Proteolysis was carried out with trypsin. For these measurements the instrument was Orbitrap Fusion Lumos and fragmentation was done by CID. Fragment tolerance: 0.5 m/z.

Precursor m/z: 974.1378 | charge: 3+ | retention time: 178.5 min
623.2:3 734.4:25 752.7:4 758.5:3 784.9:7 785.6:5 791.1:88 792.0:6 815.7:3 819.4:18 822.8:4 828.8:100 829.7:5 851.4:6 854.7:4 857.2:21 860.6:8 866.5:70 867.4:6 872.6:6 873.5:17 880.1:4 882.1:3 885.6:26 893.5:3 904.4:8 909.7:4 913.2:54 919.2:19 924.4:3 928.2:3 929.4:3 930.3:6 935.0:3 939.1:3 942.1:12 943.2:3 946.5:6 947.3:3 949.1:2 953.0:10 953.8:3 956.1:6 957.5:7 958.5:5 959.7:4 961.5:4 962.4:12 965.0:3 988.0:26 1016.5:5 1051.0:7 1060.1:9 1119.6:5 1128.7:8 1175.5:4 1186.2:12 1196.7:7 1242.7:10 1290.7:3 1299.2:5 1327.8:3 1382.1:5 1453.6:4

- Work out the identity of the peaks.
  b8^2 (734.4), y14^2 (784.9), b16^3 (791.1), b17^3 (828.8), y15^2 (866.5), b10^2 (873.5), b19^3 (885.6), b20^3 (919.2), b12^2 (988.0), b13^2 (1016.5), b14^2 (1060.1), b15^2 (1128.7), y11 (1175.5), b16^2 (1186.2), b17^2 (1242.7), b18^2 (1299.2), b19^2 (1327.8), y13 (1453.6)

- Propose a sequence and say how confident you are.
  (tmt)-TIK(tmt)VEC(cam)YDYDNDGSHDLIGTF
How sure: firm

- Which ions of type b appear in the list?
  b8, b10, b12, b13, b14, b15, b16, b17, b18, b19 and b20.

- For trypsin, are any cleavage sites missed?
  1, namely after K3.

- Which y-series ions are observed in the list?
  y11, y13, y14 and y15.